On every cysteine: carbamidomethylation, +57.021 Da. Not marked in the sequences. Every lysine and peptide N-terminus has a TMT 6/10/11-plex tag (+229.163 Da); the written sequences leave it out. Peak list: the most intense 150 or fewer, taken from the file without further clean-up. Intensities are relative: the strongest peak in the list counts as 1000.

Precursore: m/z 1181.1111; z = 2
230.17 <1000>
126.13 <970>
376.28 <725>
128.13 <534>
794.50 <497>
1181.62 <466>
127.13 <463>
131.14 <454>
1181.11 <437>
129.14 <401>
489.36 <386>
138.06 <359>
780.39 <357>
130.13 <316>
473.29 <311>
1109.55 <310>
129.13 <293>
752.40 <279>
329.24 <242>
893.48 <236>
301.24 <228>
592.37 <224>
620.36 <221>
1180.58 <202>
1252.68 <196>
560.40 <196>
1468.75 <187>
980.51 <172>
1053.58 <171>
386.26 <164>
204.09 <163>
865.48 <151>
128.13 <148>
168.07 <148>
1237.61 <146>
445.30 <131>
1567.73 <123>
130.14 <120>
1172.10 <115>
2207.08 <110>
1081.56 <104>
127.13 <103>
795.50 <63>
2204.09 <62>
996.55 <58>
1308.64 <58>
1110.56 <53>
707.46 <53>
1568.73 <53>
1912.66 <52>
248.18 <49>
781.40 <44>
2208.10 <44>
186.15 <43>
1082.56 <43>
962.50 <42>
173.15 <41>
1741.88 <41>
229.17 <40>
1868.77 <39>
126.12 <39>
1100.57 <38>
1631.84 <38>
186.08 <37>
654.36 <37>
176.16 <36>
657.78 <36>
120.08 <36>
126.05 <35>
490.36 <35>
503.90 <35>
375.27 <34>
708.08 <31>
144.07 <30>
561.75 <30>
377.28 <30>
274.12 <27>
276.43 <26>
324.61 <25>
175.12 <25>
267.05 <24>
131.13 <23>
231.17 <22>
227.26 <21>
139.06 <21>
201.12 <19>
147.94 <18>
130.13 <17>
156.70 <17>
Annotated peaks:
  120.08 F immonium
  126.12 tag reporter
  126.13 tag reporter
  127.13 tag reporter
  127.13 tag reporter
  128.13 tag reporter
  128.13 tag reporter
  129.13 tag reporter
  129.14 tag reporter
  130.13 tag reporter
  130.13 tag reporter
  130.14 tag reporter
  131.13 tag reporter
  131.14 tag reporter
  201.12 int(LS)
  230.17 whole tag
  231.17 whole tag 13C
  274.12 int(CL)
  301.24 a1
  329.24 b1
  376.28 y1
  377.28 y1 13C
  386.26 b2
  445.30 a3
  473.29 b3
  489.36 y2
  490.36 y2 13C
  560.40 y3
  592.37 a4
  620.36 b4
  707.46 y4
  752.40 a5
  780.39 b5
  781.40 b5 13C
  794.50 y5
  795.50 y5 13C
  865.48 a6
  893.48 b6
  962.50 b7-H2O
  980.51 b7
  996.55 y7
  1053.58 y8
  1109.55 b8
  1172.10 prec-H2O++
  1181.11 prec++
  1181.62 prec++ 13C
  1237.61 b10
  1252.68 y11
  1308.64 b11
  1468.75 y13
  1567.73 b14
  1568.73 b14 13C
Match: VGSFCLSEAGAGSDSFALK (0.99)
Chemical formula: C98[13C]8H167N23[15N]2O33S | Mass error: -0.5 ppm | Bonds covered: 16 of 18 | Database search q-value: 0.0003 | Source protein: Short/branched chain specific acyl-CoA dehydrogenase, mitochondrial (ACADSB, P45954) | Residues whose order the peaks leave open: A9-G10, S13-D14

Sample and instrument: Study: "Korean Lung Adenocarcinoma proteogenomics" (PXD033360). This one is from Homo sapiens. Sample details: material: lung tissue; clinical group: never-smoker lung adenocarcinoma without EGFR or ALK alteration; extract: tryptic peptides, high-pH reversed-phase fraction, global proteome; fraction: 6. The protease here was trypsin. How were the spectra acquired? On Q Exactive, using HCD.